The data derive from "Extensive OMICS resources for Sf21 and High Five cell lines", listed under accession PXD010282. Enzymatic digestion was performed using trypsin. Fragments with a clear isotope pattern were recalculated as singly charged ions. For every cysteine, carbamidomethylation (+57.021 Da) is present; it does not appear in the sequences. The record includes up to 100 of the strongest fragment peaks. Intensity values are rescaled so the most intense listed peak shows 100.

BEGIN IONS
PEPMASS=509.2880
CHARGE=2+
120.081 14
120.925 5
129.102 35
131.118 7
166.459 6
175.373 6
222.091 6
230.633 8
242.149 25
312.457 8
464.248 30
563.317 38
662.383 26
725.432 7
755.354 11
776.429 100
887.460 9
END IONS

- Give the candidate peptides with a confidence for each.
  LQNVVSTTR
Match confidence: 0.99

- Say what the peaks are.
  464.25 = y4 | 563.32 = y5 +V | 662.38 = y6 +V | 776.43 = y7 +N | 242.15 = b2 +LQ | 887.46 = y8-17

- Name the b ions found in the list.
  b2.

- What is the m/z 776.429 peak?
  That peak, m/z 776.429, is y7: the last 7 residues (NVVSTTR), charge 1+.

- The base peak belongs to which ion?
  The peak at m/z 776.429 is assigned to y7, which represents the last 7 residues (NVVSTTR), charge 1+.

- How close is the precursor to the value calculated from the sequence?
  The deviation from the calculated m/z of 509.2880 is 0.0 ppm.